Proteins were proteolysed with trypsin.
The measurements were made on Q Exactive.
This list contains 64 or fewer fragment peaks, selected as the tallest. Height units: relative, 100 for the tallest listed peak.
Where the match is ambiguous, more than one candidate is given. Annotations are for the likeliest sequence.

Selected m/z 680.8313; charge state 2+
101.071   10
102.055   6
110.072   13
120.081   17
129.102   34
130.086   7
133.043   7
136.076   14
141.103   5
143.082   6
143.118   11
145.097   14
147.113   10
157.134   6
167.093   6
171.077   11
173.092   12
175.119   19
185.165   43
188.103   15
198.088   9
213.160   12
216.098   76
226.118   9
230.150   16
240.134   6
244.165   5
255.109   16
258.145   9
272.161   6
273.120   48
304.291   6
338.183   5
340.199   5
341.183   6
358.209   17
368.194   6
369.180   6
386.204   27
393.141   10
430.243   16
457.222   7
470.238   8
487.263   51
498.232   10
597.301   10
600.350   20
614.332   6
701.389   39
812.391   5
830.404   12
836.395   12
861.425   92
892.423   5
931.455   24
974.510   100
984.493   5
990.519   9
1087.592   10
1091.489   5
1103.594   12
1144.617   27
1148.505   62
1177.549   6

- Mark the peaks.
  175.119 -> y1 | 338.183 -> y2 | 614.332 -> y4 | 830.404 -> y6 | 931.455 -> y7 | 1091.489 -> y8 | 1148.505 -> y9 | 213.160 -> b2 | 597.301 -> y4-NH3 | 812.391 -> y6-H2O | 457.222 -> y7-H2O²⁺ | 185.165 -> a2 | 102.055 -> imm(E) | 133.043 -> imm(C(cam)) | 136.076 -> imm(Y)

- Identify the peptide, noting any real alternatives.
  LVGC[Carbamidomethyl]TESYIYR - firm
Probably mixed in: NTGIIC[Carbamidomethyl]TIGPASR [z=2] - 216.098 -> b2 | 273.120 -> b3 | 386.204 -> b4 | 430.243 -> y4 | 487.263 -> y5 | 600.350 -> y6 | 861.425 -> y8 | 974.510 -> y9 | 1087.592 -> y10 | 1144.617 -> y11